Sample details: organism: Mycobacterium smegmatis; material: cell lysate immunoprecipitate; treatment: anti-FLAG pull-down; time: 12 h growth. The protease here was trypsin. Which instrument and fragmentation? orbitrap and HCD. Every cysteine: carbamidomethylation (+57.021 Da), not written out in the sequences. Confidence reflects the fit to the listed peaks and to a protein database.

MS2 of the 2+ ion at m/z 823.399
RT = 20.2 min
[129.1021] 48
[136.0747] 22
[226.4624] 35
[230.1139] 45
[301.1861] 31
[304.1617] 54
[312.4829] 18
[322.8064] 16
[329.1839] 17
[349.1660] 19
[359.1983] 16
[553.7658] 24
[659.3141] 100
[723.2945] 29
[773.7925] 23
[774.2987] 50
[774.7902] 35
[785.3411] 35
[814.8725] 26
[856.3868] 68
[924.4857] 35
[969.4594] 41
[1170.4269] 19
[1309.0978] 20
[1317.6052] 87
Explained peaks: 230.1139 [b3] | 301.1861 [a4] | 304.1617 [y2] | 329.1839 [b4] | 553.7658 [y10^2] | 659.3141 [y12^2] | 785.3411 [y7] | 814.8725 [precursor-NH3^2] | 856.3868 [y8] | 969.4594 [y9] | 1317.6052 [y12]
Candidates:
1) TAGVPNHLAGPPDDER - 0.90
Elemental formula: C69H108N22O25
Calculated mass: 1644.7856 Da
Intensity explained: 58%
Cleavages seen: 7 of 15
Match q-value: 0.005